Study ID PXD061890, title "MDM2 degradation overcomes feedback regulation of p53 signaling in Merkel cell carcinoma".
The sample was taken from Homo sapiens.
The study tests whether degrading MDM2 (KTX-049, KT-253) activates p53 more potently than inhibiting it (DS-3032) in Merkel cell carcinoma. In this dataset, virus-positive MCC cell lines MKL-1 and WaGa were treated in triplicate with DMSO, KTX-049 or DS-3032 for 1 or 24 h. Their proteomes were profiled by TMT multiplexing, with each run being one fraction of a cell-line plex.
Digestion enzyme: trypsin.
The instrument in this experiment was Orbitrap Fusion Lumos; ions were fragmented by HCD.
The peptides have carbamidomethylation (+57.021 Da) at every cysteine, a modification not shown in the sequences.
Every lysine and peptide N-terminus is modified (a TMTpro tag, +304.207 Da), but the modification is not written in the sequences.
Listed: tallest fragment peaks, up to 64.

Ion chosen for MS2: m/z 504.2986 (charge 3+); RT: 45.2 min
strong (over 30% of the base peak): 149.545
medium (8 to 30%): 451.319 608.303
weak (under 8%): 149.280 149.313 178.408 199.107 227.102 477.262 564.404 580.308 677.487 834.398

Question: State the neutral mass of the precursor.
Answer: The value is 1509.874 Da, the product of (m/z − 1.00728) and 3.

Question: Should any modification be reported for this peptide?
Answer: None to report.

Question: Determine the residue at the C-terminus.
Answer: K = lysine.

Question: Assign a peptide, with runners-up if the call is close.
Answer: DGMPELLK, 0.99

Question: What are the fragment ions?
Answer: [(608.303, "b3"), (451.319, "y1"), (834.398, "b5"), (564.404, "y2"), (477.262, "b2"), (580.308, "a3"), (677.487, "y3")]